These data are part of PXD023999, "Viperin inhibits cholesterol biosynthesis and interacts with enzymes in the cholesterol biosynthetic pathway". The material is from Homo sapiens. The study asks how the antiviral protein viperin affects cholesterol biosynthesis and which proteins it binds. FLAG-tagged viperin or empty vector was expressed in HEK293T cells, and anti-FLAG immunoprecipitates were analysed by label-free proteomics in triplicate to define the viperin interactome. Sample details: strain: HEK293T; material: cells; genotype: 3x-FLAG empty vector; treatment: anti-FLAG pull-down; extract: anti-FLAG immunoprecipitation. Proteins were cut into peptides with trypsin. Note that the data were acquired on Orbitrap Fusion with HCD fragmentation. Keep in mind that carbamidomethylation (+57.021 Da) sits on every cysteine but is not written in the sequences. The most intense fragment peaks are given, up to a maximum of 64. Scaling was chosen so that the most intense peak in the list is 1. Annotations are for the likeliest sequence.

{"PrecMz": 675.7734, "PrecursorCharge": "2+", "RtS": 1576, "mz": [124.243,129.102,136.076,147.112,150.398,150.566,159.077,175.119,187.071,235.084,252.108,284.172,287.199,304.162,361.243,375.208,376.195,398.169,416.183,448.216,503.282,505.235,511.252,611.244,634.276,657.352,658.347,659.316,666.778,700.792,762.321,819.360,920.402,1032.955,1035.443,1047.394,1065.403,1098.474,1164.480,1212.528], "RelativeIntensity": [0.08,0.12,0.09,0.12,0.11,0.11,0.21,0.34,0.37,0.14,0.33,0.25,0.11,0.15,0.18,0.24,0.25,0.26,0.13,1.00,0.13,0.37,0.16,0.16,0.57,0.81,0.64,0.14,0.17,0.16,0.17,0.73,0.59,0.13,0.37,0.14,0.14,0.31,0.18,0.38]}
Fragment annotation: 819.36 y(8) | 920.40 y(9) | 634.28 y(6) | 187.07 b(2) | 1035.44 y(10) | 505.24 y(5) | 175.12 y(1) | 376.20 y(4) | 159.08 a(2) | 1164.48 y(11) | 666.78 parent-H2O++
Rank 1: GEEDTGQEEGGSR
Probability: 99%
PTMs: none | Error: -0.7 ppm | Explained intensity: 38% | Protein's organism: Homo sapiens | Residues whose order the peaks leave open: G1-E2, G6-Q7, G10-S12